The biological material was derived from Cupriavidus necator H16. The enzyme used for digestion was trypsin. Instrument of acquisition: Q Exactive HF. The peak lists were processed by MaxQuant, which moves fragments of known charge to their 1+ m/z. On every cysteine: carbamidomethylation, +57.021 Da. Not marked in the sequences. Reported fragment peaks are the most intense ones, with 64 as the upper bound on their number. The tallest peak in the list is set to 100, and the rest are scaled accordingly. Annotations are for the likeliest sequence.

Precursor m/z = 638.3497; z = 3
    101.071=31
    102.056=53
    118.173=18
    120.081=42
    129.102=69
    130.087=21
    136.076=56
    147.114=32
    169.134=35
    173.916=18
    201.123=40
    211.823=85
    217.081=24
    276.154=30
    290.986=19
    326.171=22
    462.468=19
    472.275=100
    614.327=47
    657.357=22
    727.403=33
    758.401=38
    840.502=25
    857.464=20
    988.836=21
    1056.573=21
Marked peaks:
m/z 101.071: immonium Q
m/z 102.056: a1
m/z 129.102: y1-H2O
m/z 130.087: y1-NH3
m/z 147.114: y1
m/z 201.123: internal LS
m/z 217.081: internal SE
m/z 276.154: y2
m/z 326.171: internal PVE
m/z 472.275: y4
m/z 614.327: b5
m/z 657.357: y6
m/z 727.403: b6
m/z 758.401: y7
m/z 840.502: b7
m/z 857.464: y8
m/z 1056.573: b9
Proposed peptides:
#1 ERLNTILSEVTGQPVEK	0.99
Elemental formula: C82H141N23O29
Calculated mass: 1912.0266 Da
Precursor mass error: +0.4 ppm
Cleavages seen: 9 of 16
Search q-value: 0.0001
Species: Cupriavidus necator
Residues the ladder does not order: E1-T5, S8-E9, G12-Q13, P14-V15